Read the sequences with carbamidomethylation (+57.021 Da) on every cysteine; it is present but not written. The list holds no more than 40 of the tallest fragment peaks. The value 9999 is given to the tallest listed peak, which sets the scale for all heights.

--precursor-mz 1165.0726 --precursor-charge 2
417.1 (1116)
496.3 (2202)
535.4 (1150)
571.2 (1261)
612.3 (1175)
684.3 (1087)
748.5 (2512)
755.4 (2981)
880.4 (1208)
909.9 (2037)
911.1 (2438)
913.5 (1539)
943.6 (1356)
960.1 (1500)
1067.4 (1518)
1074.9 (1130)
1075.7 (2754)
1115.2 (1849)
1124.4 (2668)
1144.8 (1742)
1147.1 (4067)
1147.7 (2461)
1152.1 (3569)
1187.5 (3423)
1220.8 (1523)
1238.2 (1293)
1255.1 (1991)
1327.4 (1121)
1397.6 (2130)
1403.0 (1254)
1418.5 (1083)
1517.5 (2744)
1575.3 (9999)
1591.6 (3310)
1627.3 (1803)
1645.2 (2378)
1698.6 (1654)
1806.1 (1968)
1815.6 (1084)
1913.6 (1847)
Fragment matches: y9 (1187.5) | b8 (755.4) | y12 (1517.5) | b12-18 (1124.4) | y6 (748.5) | y7 (911.1) | b6 (571.2) | y3 (417.1) | b7 (684.3) | y16 (1815.6) | b14 (1418.5)
Leading candidate: DIVDAGLAGDTNLYYM(ox)ALIER (firm, 99%)
PTMs: oxidation on M16
Chemical formula: C102H161N25O35S
Monoisotopic mass: 2328.1308 Da
Share of listed intensity explained: 26%
Cleavages seen: 9 of 20
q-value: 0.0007
Protein match: THO complex subunit 5 (THOC5, Q13769)
Residues: 538-558

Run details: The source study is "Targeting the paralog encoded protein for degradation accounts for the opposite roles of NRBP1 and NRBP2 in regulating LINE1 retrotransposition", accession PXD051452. The sample comes from Homo sapiens. Conditions of this sample: strain: MCF-7; material: cells; extract: immunoprecipitate, in-gel trypsin digest. Peptides were generated by digestion with trypsin. Fragments were measured at unit resolution, so match them within 0.5 m/z.